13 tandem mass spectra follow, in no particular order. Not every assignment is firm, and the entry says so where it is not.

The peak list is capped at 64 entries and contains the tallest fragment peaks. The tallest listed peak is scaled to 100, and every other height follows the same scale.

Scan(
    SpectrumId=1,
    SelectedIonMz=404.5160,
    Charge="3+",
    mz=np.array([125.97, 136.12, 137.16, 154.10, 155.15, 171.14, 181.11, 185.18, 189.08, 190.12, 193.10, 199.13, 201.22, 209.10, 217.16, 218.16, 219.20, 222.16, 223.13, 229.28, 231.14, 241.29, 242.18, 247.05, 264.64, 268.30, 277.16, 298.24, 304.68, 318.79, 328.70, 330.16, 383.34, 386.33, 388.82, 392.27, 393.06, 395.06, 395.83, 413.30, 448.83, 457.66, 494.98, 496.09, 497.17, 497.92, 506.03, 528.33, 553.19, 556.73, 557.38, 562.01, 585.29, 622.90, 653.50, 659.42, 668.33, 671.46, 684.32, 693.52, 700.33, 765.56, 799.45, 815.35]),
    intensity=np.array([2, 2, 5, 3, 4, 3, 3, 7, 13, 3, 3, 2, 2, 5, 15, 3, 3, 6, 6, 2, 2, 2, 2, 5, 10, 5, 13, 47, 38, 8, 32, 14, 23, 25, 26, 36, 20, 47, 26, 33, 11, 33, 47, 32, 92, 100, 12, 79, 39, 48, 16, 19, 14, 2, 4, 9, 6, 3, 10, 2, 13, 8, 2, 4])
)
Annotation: 528.33 is y4 | 556.73 is y9(2+) | 298.24 is y2 | 553.19 is b5 | 457.66 is b8(2+) | 413.30 is y3 | 330.16 is y5(2+) | 277.16 is b5(2+) | 448.83 is b8-H2O(2+) | 264.64 is y4(2+) | 684.32 is b6 | 659.42 is y5 | 185.18 is y1 | 799.45 is b7
Leading candidate: VNHSDMDDLR(+10) - 0.99
Theoretical neutral mass: 1210.5276 Da
Precursor mass error: -1.2 ppm
Explained intensity: 32%
Measured neutral mass: 1210.526 Da

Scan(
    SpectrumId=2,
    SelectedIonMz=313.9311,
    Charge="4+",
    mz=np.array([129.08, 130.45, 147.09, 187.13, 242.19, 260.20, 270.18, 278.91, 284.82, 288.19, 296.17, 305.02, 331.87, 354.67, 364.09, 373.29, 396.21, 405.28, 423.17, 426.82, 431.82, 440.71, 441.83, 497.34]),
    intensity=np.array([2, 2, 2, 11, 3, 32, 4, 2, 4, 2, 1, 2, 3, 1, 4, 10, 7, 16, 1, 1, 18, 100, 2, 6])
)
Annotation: nothing assigned
Leading candidate: none found
Measured neutral mass: 1251.695 Da

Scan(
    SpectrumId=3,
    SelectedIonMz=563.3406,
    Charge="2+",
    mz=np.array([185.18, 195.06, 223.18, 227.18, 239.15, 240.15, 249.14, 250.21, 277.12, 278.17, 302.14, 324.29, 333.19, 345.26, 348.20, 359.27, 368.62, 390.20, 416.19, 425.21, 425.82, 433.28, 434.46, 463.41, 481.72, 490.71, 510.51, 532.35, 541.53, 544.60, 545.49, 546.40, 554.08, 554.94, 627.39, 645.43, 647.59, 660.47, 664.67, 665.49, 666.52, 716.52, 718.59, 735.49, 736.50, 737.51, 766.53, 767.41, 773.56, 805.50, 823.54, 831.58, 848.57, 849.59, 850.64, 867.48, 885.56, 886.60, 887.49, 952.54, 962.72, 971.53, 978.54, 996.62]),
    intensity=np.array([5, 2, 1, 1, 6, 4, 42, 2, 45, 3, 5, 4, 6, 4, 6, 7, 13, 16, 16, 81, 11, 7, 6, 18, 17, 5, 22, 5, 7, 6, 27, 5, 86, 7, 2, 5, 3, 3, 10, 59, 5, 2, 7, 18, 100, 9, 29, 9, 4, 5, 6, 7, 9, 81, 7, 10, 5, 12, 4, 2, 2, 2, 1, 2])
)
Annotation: 736.50 is y7 | 554.08 is parent-H2O(2+) | 425.21 is y8(2+) | 849.59 is y8 | 665.49 is y6 | 277.12 is b2 | 249.14 is a2 | 463.41 is y4 | 481.72 is y9(2+) | 390.20 is b3 | 737.51 is y7 13C | 850.64 is y8 13C | 831.58 is y8-H2O | 433.28 is a4 | 666.52 is y6 13C | 645.43 is b6-H2O | 805.50 is b8 | 185.18 is y1 | 716.52 is b7-H2O
Leading candidate: YLIATTAAK(+8)R(+10) - 0.99
Theoretical neutral mass: 1124.6673 Da
Precursor mass error: -0.5 ppm
Explained intensity: 65%
Measured neutral mass: 1124.667 Da

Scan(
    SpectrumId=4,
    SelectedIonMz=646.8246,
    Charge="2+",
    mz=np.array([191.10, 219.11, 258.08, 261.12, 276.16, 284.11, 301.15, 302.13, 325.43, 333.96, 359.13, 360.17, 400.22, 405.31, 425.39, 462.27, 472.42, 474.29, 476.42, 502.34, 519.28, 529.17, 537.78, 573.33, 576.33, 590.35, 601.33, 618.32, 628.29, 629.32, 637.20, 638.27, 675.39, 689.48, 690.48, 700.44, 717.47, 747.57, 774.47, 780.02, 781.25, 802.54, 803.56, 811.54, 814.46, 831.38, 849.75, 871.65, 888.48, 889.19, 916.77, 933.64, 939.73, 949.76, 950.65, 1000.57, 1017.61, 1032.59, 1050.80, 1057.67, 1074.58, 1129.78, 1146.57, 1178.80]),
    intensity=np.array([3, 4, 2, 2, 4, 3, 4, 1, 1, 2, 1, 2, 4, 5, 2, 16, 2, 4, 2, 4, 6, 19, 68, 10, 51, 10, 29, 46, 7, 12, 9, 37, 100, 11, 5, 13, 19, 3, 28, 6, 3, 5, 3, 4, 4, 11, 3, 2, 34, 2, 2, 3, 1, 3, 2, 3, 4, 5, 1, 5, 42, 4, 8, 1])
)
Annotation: 675.39 is y5 | 537.78 is y8(2+) | 576.33 is y4 | 618.32 is b5 | 1074.58 is y8 | 638.27 is parent-H2O(2+) | 888.48 is y7 | 601.33 is b5-NH3 | 774.47 is y6 | 717.47 is b6 | 462.27 is y3 | 700.44 is b6-NH3 | 831.38 is b7 | 689.48 is a6 | 590.35 is a5 | 1146.57 is b9 | 519.28 is b4 | 405.31 is b3 | 502.34 is b4-NH3 | 1017.61 is b8 | 814.46 is b7-NH3 | 276.16 is y2 | 219.11 is b2 | 1000.57 is b8-NH3 | 191.10 is a2
Leading candidate: AFWNVVNWEK - 0.99
Theoretical neutral mass: 1291.6350 Da
Precursor mass error: -0.2 ppm
Explained intensity: 79%
Measured neutral mass: 1291.635 Da

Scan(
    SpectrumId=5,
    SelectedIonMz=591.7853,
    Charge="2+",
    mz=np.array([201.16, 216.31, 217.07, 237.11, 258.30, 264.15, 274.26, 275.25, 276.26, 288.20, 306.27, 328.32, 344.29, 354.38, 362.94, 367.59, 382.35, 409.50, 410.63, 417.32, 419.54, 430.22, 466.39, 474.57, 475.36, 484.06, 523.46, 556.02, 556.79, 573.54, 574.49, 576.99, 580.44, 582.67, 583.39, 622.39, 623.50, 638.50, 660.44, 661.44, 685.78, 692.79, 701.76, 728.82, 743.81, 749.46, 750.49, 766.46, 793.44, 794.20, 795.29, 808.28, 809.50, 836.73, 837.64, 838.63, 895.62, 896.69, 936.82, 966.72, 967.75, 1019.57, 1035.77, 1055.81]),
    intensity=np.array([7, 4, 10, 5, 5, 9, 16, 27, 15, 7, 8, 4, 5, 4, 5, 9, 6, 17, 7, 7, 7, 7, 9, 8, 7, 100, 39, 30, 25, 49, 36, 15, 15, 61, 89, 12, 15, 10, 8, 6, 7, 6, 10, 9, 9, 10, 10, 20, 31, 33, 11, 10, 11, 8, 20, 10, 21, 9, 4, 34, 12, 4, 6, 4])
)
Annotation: 484.06 is y8(2+) | 582.67 is parent-H2O(2+) | 523.46 is y4 | 966.72 is y8 | 275.25 is y2 | 895.62 is y7 | 766.46 is y6 | 967.75 is y8 13C | 749.46 is y6-NH3 | 217.07 is b2 | 638.50 is y5 | 896.69 is y7 13C | 660.44 is b6 | 417.32 is b4 | 288.20 is b3 | 258.30 is y2-NH3 | 1019.57 is b9-NH3
Leading candidate: SEAEQDTFKK - 0.99
Theoretical neutral mass: 1181.5564 Da
Precursor mass error: -0.3 ppm
Explained intensity: 37%
Measured neutral mass: 1181.556 Da

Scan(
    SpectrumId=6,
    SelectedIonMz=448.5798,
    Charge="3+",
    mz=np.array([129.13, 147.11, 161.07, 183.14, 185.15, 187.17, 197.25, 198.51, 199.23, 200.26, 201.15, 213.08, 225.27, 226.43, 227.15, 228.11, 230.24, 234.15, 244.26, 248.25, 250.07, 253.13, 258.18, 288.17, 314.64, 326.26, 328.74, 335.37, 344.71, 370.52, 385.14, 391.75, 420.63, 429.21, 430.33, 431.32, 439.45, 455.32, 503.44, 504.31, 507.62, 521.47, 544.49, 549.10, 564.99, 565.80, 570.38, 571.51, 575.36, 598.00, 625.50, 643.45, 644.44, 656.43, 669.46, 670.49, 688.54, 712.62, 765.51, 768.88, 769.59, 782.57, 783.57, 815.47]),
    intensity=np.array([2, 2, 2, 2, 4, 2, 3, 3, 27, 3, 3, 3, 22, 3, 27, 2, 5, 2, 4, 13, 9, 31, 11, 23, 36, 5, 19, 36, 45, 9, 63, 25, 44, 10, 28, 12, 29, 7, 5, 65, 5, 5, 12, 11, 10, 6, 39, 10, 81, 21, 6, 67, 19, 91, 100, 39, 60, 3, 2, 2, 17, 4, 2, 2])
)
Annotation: 656.43 is b5 | 575.36 is y5 | 504.31 is y4 | 385.14 is b6(2+) | 688.54 is y6 | 344.71 is y6(2+) | 420.63 is b7(2+) | 430.33 is y3-NH3 | 288.17 is y5(2+) | 328.74 is b5(2+) | 769.59 is b6 | 429.21 is b3-NH3 or y3-H2O
Leading candidate: (cam)-MRTPIIAGNWK - 0.25; alternatively something unlisted - 0.75
Measured neutral mass: 1342.718 Da

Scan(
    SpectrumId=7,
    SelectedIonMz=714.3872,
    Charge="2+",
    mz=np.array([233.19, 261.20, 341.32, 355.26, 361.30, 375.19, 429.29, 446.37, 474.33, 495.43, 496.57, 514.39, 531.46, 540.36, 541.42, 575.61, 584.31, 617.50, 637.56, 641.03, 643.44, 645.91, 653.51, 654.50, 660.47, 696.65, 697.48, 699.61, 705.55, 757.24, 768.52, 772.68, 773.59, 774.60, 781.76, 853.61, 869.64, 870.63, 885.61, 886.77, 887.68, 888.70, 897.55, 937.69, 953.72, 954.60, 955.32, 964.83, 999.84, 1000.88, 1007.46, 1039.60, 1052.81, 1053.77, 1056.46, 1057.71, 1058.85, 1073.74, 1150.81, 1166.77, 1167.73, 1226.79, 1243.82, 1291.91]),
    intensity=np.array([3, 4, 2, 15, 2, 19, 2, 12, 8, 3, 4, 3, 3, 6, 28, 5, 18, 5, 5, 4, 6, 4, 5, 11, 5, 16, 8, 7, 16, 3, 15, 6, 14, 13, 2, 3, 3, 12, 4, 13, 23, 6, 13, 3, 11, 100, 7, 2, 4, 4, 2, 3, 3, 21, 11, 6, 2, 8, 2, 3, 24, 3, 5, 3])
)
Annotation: 954.60 is y8 | 541.42 is y4 | 1167.73 is y10 | 887.68 is b8 | 1053.77 is y9 | 375.19 is b3 | 584.31 is y10(2+) | 705.55 is parent-H2O(2+) | 768.52 is y6 | 355.26 is y3 | 897.55 is y7 | 446.37 is a4 | 654.50 is y5 | 474.33 is b4 | 1073.74 is b9 | 888.70 is b8 13C | 643.44 is b6-NH3 | 637.56 is y5-NH3 | 660.47 is b6 | 1243.82 is b11 | 261.20 is b2 | 641.03 is y11(2+) | 869.64 is b8-H2O | 531.46 is b5 | 514.39 is b5-NH3 | 233.19 is a2 | 1226.79 is b11-NH3
Leading candidate: FLNVGENLWGLR(+10) - 0.99
Theoretical neutral mass: 1426.7597 Da
Precursor mass error: +0.1 ppm
Explained intensity: 65%
Measured neutral mass: 1426.760 Da

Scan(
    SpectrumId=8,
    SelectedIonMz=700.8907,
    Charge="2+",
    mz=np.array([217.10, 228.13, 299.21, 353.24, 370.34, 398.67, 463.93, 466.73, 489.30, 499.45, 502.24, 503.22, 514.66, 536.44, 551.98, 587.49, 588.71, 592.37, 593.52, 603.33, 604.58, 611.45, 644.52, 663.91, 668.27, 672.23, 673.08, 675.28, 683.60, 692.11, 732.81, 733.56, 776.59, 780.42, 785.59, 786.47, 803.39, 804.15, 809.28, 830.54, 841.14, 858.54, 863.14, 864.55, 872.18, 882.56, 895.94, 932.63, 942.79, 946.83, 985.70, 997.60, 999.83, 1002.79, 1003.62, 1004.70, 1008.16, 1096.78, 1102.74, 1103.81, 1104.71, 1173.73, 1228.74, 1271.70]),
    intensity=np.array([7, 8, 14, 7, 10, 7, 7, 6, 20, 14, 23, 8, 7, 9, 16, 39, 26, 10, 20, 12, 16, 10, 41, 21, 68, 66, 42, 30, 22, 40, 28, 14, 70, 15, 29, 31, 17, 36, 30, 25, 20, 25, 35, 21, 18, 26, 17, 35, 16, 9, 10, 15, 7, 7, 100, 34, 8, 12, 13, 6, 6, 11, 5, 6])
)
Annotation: 1003.62 is y9 | 644.52 is y12(2+) | 692.11 is parent-H2O(2+) | 587.49 is y11(2+) | 932.63 is y8 | 1004.70 is y9 13C | 675.28 is y6 | 785.59 is y7-H2O | 502.24 is y9(2+) | 489.30 is y4 | 803.39 is y7 | 604.58 is y5 | 551.98 is y10(2+) | 997.60 is a10 | 780.42 is b8-NH3 | 299.21 is b3 | 1102.74 is y10 | 1173.73 is y11 | 370.34 is a4 | 228.13 is b2 | 466.73 is y8(2+) | 1103.81 is y10 13C
Leading candidate: INAVAEQADLTKK - 0.99
Theoretical neutral mass: 1399.7671 Da
Precursor mass error: -0.2 ppm
Explained intensity: 39%
Measured neutral mass: 1399.767 Da

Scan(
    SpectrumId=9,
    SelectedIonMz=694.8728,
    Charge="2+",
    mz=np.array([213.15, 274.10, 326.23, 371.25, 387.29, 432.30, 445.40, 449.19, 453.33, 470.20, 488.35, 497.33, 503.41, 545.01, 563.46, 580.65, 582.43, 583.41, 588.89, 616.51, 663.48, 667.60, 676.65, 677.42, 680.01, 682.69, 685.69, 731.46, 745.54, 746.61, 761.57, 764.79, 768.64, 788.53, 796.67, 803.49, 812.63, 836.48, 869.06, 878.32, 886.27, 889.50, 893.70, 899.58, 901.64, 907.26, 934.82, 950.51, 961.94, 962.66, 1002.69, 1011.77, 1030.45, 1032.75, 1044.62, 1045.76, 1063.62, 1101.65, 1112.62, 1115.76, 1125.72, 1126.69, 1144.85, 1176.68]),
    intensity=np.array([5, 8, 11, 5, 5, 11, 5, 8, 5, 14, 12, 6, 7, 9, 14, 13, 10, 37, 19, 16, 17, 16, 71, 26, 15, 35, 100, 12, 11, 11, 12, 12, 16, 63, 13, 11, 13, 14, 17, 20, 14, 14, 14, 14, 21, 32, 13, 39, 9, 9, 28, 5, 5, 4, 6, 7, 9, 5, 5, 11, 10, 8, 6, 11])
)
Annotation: 685.69 is parent-H2O(2+) | 788.53 is y7 | 583.41 is b5-H2O | 1002.69 is y9 | 901.64 is y8 | 616.51 is y5 | 488.35 is b4 | 731.46 is y6 | 1115.76 is y10 | 274.10 is b2 | 503.41 is y4 | 371.25 is y3-H2O | 387.29 is b3 | 1101.65 is b10
Leading candidate: (cam)-TDLTLGDLNTIR - 0.70; alternatively something unlisted - 0.30
Measured neutral mass: 1387.731 Da

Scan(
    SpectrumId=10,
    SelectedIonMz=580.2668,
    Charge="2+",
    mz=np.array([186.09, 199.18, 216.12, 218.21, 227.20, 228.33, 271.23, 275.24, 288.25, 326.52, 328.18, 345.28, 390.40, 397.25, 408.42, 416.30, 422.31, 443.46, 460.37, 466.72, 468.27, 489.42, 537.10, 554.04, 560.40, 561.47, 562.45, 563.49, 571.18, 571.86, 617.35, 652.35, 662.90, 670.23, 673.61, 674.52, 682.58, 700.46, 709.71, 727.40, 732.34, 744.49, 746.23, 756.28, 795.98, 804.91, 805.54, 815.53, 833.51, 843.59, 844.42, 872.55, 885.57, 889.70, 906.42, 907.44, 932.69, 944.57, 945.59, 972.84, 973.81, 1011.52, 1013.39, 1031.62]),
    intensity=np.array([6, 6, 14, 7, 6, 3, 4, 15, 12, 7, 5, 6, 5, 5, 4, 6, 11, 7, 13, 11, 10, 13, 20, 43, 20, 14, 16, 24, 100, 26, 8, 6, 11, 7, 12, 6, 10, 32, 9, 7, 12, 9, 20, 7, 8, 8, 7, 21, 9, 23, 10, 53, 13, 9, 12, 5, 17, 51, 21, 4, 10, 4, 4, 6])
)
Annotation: 571.18 is parent-H2O(2+) | 944.57 is y7 | 700.46 is y5 | 945.59 is y7 13C | 815.53 is y6 | 537.10 is y8(2+) | 275.24 is y2 | 216.12 is b2 | 460.37 is b4 | 885.57 is b7 | 199.18 is b2-NH3 | 345.28 is b3 | 390.40 is y3 | 328.18 is b3-NH3 | 408.42 is y6(2+) | 1013.39 is b8
Leading candidate: SQEDYFDKK - 0.99
Theoretical neutral mass: 1158.5193 Da
Precursor mass error: -0.2 ppm
Explained intensity: 37%
Measured neutral mass: 1158.519 Da

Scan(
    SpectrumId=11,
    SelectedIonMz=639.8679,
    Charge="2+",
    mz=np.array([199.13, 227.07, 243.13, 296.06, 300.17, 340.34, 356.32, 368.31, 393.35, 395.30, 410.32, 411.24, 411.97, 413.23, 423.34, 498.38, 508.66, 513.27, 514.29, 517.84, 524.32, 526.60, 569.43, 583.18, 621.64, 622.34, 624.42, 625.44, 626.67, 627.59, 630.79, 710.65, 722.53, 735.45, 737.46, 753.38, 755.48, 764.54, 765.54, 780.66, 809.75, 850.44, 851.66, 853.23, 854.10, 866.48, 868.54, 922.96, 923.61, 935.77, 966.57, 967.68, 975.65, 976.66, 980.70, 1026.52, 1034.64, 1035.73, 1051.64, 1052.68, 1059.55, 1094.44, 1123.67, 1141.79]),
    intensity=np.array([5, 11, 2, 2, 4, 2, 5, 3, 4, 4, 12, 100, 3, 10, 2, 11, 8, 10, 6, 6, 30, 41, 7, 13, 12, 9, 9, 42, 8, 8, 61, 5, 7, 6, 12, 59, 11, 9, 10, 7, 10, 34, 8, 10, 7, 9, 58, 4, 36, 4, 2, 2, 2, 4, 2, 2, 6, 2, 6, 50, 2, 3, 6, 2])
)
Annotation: 411.24 is y3 | 630.79 is parent-H2O(2+) | 753.38 is y6 | 868.54 is b8 | 1052.68 is y9 | 625.44 is y5 | 923.61 is y8 | 850.44 is b8-H2O | 524.32 is y4 | 737.46 is b7-H2O | 498.38 is a5 | 227.07 is b2 | 755.48 is b7 | 413.23 is b4 | 866.48 is y7 | 517.84 is y9-H2O(2+) | 1034.64 is y9-H2O | 735.45 is y6-H2O | 356.32 is b3 | 199.13 is a2 | 395.30 is b4-H2O | 393.35 is y3-H2O | 368.31 is y6-H2O(2+) | 1035.73 is y9-H2O 13C
Leading candidate: ILEGLQTLPER(+10) - 0.99
Theoretical neutral mass: 1277.7219 Da
Precursor mass error: -0.5 ppm
Explained intensity: 68%
Measured neutral mass: 1277.721 Da

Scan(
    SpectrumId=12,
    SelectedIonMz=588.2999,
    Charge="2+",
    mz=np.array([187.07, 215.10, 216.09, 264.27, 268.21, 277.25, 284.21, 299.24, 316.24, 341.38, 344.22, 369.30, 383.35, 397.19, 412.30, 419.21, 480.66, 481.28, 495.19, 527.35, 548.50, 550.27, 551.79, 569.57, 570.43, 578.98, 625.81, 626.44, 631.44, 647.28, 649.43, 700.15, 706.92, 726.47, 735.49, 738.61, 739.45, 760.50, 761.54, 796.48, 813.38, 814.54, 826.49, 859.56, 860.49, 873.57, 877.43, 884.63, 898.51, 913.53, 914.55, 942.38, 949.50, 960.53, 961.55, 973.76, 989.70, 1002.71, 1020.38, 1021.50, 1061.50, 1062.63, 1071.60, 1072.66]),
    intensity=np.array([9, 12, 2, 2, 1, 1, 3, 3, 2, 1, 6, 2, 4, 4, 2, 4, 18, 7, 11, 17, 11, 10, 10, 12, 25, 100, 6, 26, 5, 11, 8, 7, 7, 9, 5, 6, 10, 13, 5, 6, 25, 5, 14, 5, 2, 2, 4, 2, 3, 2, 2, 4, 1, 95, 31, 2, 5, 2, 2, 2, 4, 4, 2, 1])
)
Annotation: 578.98 is parent-H2O(2+) | 626.44 is y5 | 527.35 is y4 | 826.49 is y7 | 495.19 is y8(2+) | 550.27 is b5 | 739.45 is y6 | 187.07 is b2 | 649.43 is b6 | 859.56 is b8-H2O | 631.44 is b6-H2O | 989.70 is y8 | 419.21 is b4-H2O | 877.43 is b8 | 299.24 is y2 | 412.30 is y3 | 860.49 is b8-H2O 13C
Leading candidate: GEYSLVDLNR(+10) - 0.99
Theoretical neutral mass: 1174.5858 Da
Precursor mass error: -0.4 ppm
Explained intensity: 38%
Measured neutral mass: 1174.585 Da

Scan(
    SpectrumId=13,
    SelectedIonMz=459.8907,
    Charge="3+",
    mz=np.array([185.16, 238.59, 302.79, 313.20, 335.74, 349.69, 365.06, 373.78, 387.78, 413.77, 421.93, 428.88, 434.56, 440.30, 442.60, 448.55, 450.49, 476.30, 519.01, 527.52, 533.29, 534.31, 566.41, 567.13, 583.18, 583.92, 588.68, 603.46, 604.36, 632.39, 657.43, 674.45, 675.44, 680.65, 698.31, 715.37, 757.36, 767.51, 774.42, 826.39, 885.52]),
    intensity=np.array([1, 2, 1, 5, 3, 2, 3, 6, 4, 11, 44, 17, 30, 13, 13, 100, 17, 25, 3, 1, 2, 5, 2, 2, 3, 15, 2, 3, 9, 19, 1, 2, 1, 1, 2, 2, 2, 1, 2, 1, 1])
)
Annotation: 448.55 is b4 | 421.93 is y9(3+) | 476.30 is y3 | 632.39 is y9(2+) | 583.92 is y8(2+) | 604.36 is y4 | 534.31 is y7(2+) | 313.20 is y2 | 387.78 is b6(2+) | 533.29 is b8(2+) | 774.42 is b6 | 767.51 is y5
Leading candidate: NPVHYYQYQR(+10) - 0.99
Theoretical neutral mass: 1376.6501 Da
Precursor mass error: +0.1 ppm
Explained intensity: 61%
Measured neutral mass: 1376.650 Da

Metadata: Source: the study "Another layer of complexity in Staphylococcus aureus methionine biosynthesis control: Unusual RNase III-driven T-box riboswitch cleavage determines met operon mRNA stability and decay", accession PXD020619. The sample derives from Staphylococcus aureus subsp. aureus str. Newman. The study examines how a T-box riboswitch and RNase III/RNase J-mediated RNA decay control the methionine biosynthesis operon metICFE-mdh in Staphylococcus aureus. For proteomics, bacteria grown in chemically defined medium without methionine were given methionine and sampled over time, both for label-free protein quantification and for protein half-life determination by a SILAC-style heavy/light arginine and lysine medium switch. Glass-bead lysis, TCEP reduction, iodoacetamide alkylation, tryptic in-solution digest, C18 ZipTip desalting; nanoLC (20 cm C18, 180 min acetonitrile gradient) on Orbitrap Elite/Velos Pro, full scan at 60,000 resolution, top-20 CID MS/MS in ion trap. Digestion: trypsin. Low-resolution MS/MS; allow 0.5 m/z on fragment masses.